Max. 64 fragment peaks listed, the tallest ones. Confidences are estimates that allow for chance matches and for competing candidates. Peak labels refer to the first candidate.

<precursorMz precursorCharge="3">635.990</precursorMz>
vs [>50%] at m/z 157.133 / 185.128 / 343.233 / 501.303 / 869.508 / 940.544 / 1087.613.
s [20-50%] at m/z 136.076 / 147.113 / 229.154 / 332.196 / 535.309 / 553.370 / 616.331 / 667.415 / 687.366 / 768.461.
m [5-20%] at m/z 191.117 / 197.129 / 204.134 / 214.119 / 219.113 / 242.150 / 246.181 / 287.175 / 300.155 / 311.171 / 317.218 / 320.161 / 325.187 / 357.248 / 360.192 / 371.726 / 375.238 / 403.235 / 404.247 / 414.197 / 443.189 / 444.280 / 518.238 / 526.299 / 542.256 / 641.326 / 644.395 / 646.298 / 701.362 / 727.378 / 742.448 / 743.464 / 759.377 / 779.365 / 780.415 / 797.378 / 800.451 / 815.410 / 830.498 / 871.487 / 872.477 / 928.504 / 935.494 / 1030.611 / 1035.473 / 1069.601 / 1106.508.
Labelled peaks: none
Proposed peptides: none found

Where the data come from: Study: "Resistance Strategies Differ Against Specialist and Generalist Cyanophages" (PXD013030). The sample: organism: Synechococcus; treatment: cyanophage infection. Proteolysis was carried out with trypsin. Instrument and fragmentation method: Q Exactive, HCD.